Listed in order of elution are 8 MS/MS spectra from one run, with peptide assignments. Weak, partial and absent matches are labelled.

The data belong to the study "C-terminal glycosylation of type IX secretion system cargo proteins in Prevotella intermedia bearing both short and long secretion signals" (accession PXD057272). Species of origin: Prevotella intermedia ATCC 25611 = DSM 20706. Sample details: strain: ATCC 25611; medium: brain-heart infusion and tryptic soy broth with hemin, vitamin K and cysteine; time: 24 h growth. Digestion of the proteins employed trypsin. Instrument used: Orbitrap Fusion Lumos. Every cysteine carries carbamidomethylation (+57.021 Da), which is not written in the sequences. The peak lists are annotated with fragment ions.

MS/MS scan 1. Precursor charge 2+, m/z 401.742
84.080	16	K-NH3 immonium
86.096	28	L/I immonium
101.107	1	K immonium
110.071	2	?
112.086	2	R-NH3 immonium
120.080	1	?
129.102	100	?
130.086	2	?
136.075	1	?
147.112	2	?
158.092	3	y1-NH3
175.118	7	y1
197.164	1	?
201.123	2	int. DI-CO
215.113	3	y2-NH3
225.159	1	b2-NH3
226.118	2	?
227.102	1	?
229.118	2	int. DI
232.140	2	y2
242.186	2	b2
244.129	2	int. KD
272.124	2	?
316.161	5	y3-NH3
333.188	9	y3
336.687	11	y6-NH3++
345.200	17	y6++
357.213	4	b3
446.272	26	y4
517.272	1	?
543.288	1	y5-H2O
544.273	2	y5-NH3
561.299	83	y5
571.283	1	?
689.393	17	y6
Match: IKDITGR
Estimated probability: 95%
Theoretical neutral mass: 801.4709 Da

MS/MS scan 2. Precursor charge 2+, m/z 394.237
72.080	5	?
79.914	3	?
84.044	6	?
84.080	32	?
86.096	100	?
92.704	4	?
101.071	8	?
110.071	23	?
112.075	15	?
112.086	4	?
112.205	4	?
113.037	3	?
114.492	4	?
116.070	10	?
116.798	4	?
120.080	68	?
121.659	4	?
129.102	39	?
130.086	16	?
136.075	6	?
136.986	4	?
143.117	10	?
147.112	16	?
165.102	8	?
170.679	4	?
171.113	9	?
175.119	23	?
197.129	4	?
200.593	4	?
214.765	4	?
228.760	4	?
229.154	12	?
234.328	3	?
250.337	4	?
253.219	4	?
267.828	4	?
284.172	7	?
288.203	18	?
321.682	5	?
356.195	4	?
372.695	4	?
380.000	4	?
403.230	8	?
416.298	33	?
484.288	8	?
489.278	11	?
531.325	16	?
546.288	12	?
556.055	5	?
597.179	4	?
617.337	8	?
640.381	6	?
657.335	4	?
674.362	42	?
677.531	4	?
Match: unassigned

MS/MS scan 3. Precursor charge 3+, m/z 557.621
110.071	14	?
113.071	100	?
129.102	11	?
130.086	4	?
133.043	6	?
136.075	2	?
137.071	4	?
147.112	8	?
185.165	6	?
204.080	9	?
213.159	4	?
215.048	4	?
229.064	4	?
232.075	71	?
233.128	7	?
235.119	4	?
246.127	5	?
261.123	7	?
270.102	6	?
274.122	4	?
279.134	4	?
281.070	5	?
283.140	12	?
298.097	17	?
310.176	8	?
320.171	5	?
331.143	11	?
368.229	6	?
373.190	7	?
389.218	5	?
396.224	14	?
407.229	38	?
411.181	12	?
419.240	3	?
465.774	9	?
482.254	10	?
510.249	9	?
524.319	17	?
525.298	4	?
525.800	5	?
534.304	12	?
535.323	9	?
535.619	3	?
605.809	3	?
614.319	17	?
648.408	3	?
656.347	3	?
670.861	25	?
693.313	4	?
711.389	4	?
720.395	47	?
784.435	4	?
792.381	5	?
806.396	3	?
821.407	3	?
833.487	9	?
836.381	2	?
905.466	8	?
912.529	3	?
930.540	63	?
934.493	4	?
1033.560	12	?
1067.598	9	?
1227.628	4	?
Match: no confident match

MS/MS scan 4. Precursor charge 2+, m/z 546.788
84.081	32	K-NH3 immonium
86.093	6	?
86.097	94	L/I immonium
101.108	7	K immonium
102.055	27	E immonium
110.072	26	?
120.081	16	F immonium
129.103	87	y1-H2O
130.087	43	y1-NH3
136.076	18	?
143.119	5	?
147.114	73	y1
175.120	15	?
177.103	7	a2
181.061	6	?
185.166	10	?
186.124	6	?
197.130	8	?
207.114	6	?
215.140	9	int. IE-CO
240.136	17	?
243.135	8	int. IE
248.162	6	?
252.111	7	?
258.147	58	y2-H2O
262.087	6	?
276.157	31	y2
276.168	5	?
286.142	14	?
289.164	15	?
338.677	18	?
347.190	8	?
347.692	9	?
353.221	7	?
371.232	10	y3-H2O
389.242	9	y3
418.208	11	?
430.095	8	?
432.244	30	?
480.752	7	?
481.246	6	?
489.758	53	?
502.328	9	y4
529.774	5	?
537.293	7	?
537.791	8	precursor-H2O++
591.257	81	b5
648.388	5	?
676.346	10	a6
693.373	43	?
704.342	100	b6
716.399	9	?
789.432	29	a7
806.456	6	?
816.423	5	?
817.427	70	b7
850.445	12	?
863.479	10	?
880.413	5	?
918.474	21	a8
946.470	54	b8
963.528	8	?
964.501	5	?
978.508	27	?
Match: GFRDDIIEK
Estimated probability: 75%

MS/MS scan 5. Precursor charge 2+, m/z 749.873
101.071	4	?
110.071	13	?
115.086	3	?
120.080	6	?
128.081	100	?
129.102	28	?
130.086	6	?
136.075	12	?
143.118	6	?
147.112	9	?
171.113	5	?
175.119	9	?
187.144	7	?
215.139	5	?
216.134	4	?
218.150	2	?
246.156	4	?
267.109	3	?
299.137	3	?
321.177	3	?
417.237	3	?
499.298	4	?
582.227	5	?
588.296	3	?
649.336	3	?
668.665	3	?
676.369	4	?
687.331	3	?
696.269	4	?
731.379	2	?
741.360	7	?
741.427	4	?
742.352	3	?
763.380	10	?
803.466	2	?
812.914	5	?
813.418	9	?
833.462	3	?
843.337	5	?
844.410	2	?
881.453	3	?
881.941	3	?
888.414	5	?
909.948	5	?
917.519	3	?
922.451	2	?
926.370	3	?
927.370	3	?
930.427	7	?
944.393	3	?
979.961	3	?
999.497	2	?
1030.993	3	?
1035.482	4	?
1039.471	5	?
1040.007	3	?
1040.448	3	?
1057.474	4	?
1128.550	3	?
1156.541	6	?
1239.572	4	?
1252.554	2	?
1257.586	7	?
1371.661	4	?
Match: none found

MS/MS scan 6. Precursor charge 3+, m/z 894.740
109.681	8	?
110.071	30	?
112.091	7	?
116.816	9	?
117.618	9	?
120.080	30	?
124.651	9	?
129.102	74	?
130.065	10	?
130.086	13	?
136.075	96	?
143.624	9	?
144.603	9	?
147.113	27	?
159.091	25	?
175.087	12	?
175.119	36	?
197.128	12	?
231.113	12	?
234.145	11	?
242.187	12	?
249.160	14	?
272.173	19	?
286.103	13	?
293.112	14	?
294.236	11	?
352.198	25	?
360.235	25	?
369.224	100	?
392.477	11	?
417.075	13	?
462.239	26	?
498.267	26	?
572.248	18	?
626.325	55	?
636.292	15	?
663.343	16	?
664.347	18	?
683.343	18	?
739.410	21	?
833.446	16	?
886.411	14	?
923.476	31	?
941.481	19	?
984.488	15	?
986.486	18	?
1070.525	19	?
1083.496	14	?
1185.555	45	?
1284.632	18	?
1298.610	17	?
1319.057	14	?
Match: unknown

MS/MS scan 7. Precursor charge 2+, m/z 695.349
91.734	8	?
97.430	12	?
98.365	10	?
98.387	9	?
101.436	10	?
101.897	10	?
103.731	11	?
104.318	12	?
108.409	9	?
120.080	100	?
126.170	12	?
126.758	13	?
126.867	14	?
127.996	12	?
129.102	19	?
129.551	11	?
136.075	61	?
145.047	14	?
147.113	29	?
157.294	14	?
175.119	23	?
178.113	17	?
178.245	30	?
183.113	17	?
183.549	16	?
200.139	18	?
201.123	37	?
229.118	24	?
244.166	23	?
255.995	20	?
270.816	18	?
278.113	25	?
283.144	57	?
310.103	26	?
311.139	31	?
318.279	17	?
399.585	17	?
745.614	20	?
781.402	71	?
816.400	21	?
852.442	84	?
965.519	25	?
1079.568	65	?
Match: none found

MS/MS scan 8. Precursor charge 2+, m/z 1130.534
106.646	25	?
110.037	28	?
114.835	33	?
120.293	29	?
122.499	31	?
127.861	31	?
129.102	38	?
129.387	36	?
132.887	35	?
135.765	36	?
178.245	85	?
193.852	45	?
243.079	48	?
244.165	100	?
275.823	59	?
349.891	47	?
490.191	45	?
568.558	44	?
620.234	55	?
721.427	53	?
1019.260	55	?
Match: no peptide assigned